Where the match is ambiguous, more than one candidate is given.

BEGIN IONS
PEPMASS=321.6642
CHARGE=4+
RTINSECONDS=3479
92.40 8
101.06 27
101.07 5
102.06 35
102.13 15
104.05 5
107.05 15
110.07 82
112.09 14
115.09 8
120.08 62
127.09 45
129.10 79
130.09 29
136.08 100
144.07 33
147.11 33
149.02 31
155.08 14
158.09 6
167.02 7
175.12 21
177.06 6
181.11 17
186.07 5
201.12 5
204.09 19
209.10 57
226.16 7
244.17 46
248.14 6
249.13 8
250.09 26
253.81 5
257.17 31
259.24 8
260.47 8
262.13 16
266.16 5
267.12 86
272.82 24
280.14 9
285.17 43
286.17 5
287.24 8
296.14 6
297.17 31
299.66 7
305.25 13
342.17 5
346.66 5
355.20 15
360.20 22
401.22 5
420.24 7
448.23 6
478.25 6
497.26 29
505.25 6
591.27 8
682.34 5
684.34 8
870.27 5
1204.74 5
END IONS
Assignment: (+57.02)-RAYGPGQHGQR [0.65]
Precursor neutral mass: 1282.628 Da
Peak labels: {"Q immonium": 101.07, "H immonium": 110.07, "R-NH3 immonium": 112.09, "Y immonium": 136.08, "y1-NH3": 158.09, "y1": 175.12, "y4++": 249.13, "a2": 257.17, "y7+++": 260.47, "b2": 285.17, "y3": 360.20, "a3": 420.24, "b3": 448.23, "y4": 497.26, "b4": 505.25, "y6": 682.34}

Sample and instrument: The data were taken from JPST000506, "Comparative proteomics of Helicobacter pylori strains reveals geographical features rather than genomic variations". Sample details: organism: Helicobacter pylori. Proteolysis: trypsin.